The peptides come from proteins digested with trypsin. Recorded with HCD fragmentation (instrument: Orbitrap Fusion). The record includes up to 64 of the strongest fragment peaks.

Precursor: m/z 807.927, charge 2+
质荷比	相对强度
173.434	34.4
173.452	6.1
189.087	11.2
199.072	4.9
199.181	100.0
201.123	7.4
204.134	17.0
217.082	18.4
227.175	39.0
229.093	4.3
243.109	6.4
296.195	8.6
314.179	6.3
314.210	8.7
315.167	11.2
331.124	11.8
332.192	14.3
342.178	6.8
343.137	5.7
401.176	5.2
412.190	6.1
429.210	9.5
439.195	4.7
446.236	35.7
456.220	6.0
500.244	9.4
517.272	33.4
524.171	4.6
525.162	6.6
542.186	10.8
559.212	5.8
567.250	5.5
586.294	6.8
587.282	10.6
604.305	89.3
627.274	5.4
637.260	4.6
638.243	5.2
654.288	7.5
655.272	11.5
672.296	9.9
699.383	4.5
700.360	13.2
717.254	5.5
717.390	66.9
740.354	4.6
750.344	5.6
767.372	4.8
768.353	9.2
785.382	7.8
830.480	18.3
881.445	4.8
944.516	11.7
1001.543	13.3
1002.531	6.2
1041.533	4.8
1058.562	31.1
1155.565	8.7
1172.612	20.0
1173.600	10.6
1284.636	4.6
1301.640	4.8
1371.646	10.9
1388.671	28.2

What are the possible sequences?
IISENGGNILSANQGK
Estimated confidence: very strong, 99%
Close rivals: n/a

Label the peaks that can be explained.
ion	m/z
int. SE-CO	189.087
int. SE-H2O	199.072
a2+	199.181
int. IS	201.123
y2+	204.134
int. SE	217.082
b2+	227.175
int. NGG	229.093
int. NQ	243.109
b3-H2O+	296.195
b3+	314.210
y3-NH3+	315.167
int. SEN	331.124
y3+	332.192
int. GGNI	342.178
int. NGGN	343.137
int. SANQ	401.176
y4-NH3+	429.210
y4+	446.236
y5-NH3+	500.244
y5+	517.272
y6-H2O+	586.294
y6-NH3+	587.282
y6+	604.305
y7-H2O+	699.383
y7-NH3+	700.360
y7+	717.390
b8-H2O+	767.372
b8-NH3+	768.353
b8+	785.382
y8+	830.480
b9-NH3+	881.445
y9+	944.516
y10+	1001.543
y11-NH3+	1041.533
y11+	1058.562
y12-NH3+	1155.565
y12+	1172.612
y13-NH3+	1284.636
y13+	1301.640
y14-NH3+	1371.646
y14+	1388.671

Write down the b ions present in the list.
b2, b3 and b8.

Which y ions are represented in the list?
y2, y3, y4, y5, y6, y7, y8, y9, y10, y11, y12, y13 and y14.